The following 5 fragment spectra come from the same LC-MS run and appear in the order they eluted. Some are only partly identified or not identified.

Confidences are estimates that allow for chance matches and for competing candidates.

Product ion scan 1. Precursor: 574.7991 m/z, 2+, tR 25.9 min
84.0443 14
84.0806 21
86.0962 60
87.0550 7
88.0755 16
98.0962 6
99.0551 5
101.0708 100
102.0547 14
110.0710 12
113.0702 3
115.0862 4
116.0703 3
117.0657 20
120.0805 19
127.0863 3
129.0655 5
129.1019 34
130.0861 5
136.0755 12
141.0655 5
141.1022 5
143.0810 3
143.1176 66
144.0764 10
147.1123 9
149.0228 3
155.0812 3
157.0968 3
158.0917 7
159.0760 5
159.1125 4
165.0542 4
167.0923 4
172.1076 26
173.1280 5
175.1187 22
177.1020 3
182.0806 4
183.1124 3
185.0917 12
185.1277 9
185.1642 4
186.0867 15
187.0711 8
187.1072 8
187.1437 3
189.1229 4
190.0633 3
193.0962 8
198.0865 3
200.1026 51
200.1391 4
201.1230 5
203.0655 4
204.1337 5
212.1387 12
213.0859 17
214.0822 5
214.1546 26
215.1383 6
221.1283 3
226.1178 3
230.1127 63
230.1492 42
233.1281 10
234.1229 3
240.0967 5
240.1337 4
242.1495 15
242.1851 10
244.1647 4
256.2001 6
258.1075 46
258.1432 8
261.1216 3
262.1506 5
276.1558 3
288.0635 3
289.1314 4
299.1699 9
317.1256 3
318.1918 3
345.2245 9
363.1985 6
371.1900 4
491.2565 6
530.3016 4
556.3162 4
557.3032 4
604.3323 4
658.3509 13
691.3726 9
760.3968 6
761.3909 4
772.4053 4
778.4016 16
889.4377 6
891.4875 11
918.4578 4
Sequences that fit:
1. [Carbamidomethyl]-AELSSLQTSR [0.80]
Peak labels:
mz,ion
84.04,imm. E-H2O
86.10,imm. L/I
101.07,a(1)
102.05,imm. E
129.07,b(1)
158.09,y(1)-NH3
175.12,y(1)
230.11,a(2)
240.10,b(2)-H2O
258.11,b(2)
262.15,y(2)
363.20,y(3)
371.19,b(3)
491.26,y(4)
691.37,y(6)
760.40,y(7)-H2O
778.40,y(7)
891.49,y(8)

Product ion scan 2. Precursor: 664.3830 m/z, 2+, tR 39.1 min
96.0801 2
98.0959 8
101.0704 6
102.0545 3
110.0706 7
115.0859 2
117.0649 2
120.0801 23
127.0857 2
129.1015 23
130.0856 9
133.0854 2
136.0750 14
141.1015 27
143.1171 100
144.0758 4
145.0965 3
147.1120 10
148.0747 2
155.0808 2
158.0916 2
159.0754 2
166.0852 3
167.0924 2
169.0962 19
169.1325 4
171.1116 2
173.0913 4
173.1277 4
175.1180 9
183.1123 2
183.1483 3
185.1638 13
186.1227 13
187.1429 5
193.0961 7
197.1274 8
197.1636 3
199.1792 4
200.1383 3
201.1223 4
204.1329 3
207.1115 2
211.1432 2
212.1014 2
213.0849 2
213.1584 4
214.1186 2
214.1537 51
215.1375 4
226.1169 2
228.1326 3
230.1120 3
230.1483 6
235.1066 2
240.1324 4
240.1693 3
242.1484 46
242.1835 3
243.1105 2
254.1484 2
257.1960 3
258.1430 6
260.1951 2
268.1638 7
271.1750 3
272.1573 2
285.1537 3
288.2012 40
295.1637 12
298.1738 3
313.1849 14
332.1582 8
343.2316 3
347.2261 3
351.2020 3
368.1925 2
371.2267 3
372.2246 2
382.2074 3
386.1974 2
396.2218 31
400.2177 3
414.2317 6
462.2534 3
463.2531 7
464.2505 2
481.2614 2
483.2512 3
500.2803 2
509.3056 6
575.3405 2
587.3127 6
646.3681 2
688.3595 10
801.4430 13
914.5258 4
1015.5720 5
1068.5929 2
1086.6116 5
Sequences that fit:
1. [Carbamidomethyl]-IAATILTSPDLR [0.85]
Cleavages seen: 10 of 11
Peak labels:
mz,ion
143.12,a(1)
145.10,int AT-CO
155.08,int AT-H2O
158.09,y(1)-NH3
171.11,b(1)
173.09,int AT
175.12,y(1)
187.14,int TI-CO
197.13,int TI-H2O
213.08,int PD
214.15,a(2)
215.14,int TI
242.15,b(2)
271.18,y(2)-NH3
288.20,y(2)
313.18,b(3)
386.20,y(3)-NH3
396.22,b(4)-H2O
414.23,b(4)
483.25,y(4)-NH3
500.28,y(4)
509.31,b(5)-H2O
587.31,y(5)
688.36,y(6)
801.44,y(7)
914.53,y(8)
1015.57,y(9)
1068.59,y(10)-H2O
1086.61,y(10)

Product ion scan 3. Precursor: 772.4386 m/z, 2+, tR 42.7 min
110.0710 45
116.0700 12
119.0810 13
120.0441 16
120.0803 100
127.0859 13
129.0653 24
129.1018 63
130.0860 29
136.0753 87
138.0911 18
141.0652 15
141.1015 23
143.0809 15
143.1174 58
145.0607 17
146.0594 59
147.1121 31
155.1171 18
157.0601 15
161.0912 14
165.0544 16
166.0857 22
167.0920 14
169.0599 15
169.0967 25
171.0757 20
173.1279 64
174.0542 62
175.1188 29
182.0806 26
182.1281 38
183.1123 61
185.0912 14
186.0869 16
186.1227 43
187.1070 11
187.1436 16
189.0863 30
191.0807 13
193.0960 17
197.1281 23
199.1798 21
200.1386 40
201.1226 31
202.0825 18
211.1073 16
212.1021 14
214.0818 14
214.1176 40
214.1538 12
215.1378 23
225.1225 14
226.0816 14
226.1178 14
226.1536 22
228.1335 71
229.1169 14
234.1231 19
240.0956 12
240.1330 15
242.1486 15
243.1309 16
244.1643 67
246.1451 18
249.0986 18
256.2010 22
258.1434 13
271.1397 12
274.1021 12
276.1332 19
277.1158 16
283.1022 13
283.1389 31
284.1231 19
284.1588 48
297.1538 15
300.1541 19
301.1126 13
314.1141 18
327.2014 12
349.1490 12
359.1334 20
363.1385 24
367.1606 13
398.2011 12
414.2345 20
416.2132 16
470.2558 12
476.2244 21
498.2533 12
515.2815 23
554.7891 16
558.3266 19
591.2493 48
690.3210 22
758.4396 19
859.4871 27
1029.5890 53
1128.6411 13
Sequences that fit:
1. STINVGLTSISNLPK [0.99]
Cleavages seen: 8 of 14
Peak labels:
mz,ion
129.10,y(1)-H2O
130.09,y(1)-NH3
147.11,y(1)
161.09,a(2)
171.08,b(2)-H2O
189.09,b(2)
226.15,y(2)-H2O
244.16,y(2)
284.16,b(3)-H2O
398.20,b(4)-H2O
416.21,b(4)
498.25,b(5)-NH3
515.28,b(5)
558.33,y(5)
758.44,y(7)
859.49,y(8)
1029.59,y(10)

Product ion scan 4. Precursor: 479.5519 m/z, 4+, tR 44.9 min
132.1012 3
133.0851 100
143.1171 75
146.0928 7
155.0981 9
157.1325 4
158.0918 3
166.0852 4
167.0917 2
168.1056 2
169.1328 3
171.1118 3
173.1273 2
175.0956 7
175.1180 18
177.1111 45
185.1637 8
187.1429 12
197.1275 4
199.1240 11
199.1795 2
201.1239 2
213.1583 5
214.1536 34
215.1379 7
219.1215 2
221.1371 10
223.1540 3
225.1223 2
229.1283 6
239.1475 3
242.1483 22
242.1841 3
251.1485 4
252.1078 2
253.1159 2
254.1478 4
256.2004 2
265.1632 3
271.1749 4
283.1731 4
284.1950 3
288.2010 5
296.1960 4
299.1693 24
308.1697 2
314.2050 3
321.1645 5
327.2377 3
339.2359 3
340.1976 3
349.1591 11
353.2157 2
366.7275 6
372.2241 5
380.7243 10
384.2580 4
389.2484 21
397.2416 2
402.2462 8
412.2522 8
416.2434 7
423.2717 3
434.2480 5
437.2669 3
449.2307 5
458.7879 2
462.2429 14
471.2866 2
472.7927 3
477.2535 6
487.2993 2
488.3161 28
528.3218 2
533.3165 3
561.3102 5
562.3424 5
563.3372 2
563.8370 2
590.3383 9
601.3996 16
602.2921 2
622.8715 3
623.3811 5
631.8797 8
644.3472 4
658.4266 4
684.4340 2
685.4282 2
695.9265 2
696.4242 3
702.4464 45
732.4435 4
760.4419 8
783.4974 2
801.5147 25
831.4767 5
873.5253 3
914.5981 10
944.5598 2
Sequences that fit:
1. [Carbamidomethyl]-LAGLLKPGGHLVTLVTLR [0.85]
Cleavages seen: 14 of 17
Peak labels:
mz,ion
143.12,a(1)
158.09,y(1)-NH3
171.11,b(1)
173.13,int VT-CO
175.12,y(1)
185.16,int LV-CO
187.14,int TL-CO
197.13,int TL-H2O
201.12,int VT
213.16,int LV
214.15,a(2)
215.14,int TL
223.15,int HL-CO
242.15,b(2)
242.18,int LK
251.15,int HL
252.11,int GGH
271.17,a(3)
283.17,int KPG
284.20,int GLL
288.20,y(2)
296.20,int LVT-H2O
299.17,b(3)
308.17,int GHL
314.21,int LVT
339.24,int LKP
340.20,int KPGG
349.16,int PGGH
372.22,b(11)(3+)
384.26,a(4)
389.25,y(3)
412.25,b(4)
462.24,int PGGHL
471.29,y(4)-NH3
488.32,y(4)
561.31,int PGGHLV
601.40,y(5)
622.87,y(12)-H2O(2+)
631.88,y(12)(2+)
684.43,y(6)-H2O
695.93,y(13)(2+)
696.42,y(13)(2+) M+1
702.45,y(6)
783.50,y(7)-H2O
801.51,y(7)
914.60,y(8)

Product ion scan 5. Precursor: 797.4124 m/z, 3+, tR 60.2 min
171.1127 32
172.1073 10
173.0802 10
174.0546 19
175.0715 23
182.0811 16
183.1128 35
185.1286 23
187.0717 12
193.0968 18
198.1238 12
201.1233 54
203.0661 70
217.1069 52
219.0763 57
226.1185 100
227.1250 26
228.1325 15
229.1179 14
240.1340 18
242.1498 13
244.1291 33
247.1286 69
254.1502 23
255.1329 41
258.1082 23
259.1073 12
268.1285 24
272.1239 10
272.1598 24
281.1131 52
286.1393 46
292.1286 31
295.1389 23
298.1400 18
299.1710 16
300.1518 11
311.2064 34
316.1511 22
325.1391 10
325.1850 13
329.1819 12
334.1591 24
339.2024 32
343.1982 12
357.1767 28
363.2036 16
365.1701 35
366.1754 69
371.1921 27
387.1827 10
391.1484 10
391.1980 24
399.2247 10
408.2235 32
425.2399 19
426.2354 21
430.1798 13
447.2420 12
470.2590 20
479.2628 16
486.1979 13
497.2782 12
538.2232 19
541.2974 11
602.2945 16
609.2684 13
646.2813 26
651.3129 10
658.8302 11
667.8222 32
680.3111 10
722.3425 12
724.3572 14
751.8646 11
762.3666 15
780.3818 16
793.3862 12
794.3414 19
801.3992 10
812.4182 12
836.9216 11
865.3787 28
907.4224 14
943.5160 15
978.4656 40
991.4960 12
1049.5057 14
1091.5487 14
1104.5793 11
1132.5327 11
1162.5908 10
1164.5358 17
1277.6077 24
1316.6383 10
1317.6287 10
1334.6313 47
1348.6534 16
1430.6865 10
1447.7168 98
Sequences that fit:
1. VADALANAAGHLDDLPGALSALSDL [0.99]
Cleavages seen: 14 of 24
Peak labels:
mz,ion
171.11,b(2)
226.12,int PGA
229.12,y(2)-H2O
242.15,int GAL
247.13,y(2)
254.15,int ALS-H2O
258.11,int ADA
268.13,b(3)-H2O
272.16,int ALS
286.14,b(3)
299.17,int LAN
316.15,y(3)-H2O
329.18,a(4)
334.16,y(3)
339.20,int LPGA
343.20,int ALSA
357.18,b(4)
366.18,int HLD
371.19,int ADAL
426.24,int PGALS
447.24,y(4)
470.26,b(5)
541.30,b(6)
667.82,b(14)(2+)
724.36,b(15)(2+)
780.38,b(9)-NH3
801.40,b(17)(2+)
836.92,b(18)(2+)
943.52,y(10)
991.50,b(11)
1104.58,b(12)
1334.63,b(14)
1430.69,b(15)-NH3
1447.72,b(15)

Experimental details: Protease: trypsin. Ions fragmented via HCD.